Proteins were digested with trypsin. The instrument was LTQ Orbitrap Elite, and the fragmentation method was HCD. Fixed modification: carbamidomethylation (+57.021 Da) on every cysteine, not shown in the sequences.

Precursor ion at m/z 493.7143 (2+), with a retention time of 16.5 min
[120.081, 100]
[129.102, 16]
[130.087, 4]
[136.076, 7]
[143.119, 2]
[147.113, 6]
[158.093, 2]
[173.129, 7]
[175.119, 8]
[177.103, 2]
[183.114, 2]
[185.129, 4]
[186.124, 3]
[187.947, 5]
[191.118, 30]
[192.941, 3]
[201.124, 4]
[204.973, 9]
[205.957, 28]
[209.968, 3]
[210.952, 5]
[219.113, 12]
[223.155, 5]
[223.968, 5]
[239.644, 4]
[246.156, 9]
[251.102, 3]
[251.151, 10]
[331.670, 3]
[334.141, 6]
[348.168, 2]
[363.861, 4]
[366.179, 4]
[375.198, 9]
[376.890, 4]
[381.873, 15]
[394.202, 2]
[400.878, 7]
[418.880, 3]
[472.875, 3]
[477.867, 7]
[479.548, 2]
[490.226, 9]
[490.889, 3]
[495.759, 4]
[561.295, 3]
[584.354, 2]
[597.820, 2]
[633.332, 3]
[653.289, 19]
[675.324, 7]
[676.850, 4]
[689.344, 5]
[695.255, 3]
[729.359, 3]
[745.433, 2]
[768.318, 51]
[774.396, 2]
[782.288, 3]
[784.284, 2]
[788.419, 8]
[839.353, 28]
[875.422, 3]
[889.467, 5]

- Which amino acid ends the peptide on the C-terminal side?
  That is arginine (R).

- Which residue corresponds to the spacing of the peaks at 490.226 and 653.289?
  Observed difference: 163.063. Matching residue: tyrosine (Y). Residue mass: 163.063.

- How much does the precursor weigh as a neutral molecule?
  985.414 Da, found by subtracting 1.00728 from the m/z and multiplying the difference by 2.

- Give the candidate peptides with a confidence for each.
  FADYDEAR
Confidence in the match: 99%
Next best: none

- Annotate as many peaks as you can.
  imm. F at 120.081, y6 at 768.318, a2 at 191.118, y7 at 839.353, y5 at 653.289, b2 at 219.113, y3 at 375.198, y4 at 490.226, y2 at 246.156, y1 at 175.119, imm. Y at 136.076, b3 at 334.141, y1-NH3 at 158.093

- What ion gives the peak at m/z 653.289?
  m/z 653.289: y5, the last 5 residues (YDEAR), charge 1+.